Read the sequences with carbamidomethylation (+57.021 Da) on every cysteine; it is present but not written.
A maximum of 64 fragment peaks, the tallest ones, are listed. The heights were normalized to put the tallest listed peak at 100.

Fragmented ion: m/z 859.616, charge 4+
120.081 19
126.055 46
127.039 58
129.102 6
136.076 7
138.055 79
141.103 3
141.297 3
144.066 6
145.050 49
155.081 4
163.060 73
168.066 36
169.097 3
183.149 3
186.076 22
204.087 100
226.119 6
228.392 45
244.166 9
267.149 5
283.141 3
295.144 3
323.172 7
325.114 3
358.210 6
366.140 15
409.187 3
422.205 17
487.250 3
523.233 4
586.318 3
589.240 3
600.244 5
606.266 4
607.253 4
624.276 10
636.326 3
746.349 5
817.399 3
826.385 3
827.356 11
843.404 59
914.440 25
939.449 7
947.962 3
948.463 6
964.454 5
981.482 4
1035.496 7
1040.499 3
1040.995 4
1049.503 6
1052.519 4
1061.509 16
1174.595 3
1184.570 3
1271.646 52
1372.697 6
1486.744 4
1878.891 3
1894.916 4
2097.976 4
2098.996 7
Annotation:
| m/z | ion |
|---|---|
| 204.087 | oxonium HexNAc |
| 138.055 | oxonium HexNAc fragment |
| 843.404 | y(7) |
| 1271.646 | y(11) |
| 168.066 | oxonium HexNAc-2H2O |
| 914.440 | y(8) |
| 186.076 | oxonium HexNAc-H2O |
| 120.081 | imm F |
| 422.205 | y(7)++ |
| 1061.509 | y(9) |
| 366.140 | oxonium HexHexNAc |
| 624.276 | b(5) |
| 244.166 | y(2) |
| 2098.996 | Y1 isotope |
| 1035.496 | b(9)-NH3 |
| 358.210 | y(3) |
| 144.066 | oxonium HexNAc fragment |
| 129.102 | y(1)-H2O |
| 948.463 | Y0++ isotope |
| 1372.697 | y(12) |
| 1049.503 | Y1++ |
| 746.349 | y(6) |
| 600.244 | internal PCVEN |
| 267.149 | a(2) |
| 964.454 | b(8)-NH3 |
| 1894.916 | Y0 |
| 606.266 | b(5)-H2O |
| 981.482 | b(8) |
| 607.253 | b(5)-NH3 |
| 1052.519 | b(9) |
| 523.233 | b(4) |
| 1486.744 | y(13) |
| 2097.976 | Y1 |
| 636.326 | y(11)++ |
| 947.962 | Y0++ |
| 826.385 | y(7)-NH3 |
| 1174.595 | y(10) |
| 295.144 | b(2) |
| 487.250 | y(4) |
| 409.187 | b(3) |
| 141.103 | internal AP-CO |
| 586.318 | y(5) |
| 169.097 | internal AP |
Match: FFN[Glycan:HexNAc2Hex7]NTPLFAPCVENPK
Posterior probability: 90%
Molecular formula: C146H223N23O69S; Monoisotopic mass: 3434.4369 Da; Share of listed intensity explained: 63%; Bonds covered: 13 of 15; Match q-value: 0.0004; Neutral mass: 3434.435 Da

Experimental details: The study's record names Spodoptera frugiperda and Trichoplusia ni. Sample conditions: strain: Sf9; material: whole cell lysate; medium: IPL-41 medium without additives; time: 4 days; extract: tryptic glycopeptides, IP-HILIC enriched; fraction: IP-HILIC fraction 35. The proteins had been digested by trypsin. The instrument in this experiment was Orbitrap Exploris 480.